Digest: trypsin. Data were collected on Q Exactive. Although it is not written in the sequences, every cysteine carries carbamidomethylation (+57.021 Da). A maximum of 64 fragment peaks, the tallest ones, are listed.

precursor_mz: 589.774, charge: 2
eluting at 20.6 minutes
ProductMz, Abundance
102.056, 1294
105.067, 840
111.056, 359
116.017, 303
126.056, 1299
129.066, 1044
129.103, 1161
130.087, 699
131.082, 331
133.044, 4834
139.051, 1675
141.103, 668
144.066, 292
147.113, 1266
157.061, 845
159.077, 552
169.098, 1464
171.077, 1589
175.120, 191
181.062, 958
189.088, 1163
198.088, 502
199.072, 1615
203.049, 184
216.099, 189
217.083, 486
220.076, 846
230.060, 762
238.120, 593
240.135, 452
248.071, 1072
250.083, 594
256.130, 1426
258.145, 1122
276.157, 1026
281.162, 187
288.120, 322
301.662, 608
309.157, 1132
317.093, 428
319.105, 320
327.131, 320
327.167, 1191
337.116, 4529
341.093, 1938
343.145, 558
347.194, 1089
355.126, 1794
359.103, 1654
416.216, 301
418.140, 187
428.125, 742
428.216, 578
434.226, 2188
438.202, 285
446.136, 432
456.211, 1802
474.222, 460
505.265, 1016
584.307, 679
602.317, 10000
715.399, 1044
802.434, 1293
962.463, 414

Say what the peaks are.
  147.113 y1 +K
  276.157 y2 +E
  347.194 y3 +A
  434.226 y4 +S
  505.265 y5 +A
  602.317 y6 +P
  301.662 y6++
  715.399 y7 +L
  802.434 y8 +S
  962.463 y9 +C
  217.083 b2 +ES
  129.103 y1-H2O
  130.087 y1-NH3
  258.145 y2-H2O
  416.216 y4-H2O
  584.307 y6-H2O
  199.072 b2-H2O
  359.103 b3-H2O
  446.136 b4-H2O
  102.056 a1
  189.088 a2
  131.082 int AS-CO
  141.103 int PA-CO
  159.077 int AS
  169.098 int PA
  220.076 int SC-CO
  230.060 int SC-H2O
  238.120 int PAS-H2O
  248.071 int SC
  256.130 int PAS
  288.120 int SAE
  327.167 int PASA
  456.211 int PASAE
  133.044 imm. C(cam)

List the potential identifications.
ESCSLPASAEK
Confidence in the match: almost certain, 99%

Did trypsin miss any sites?
None.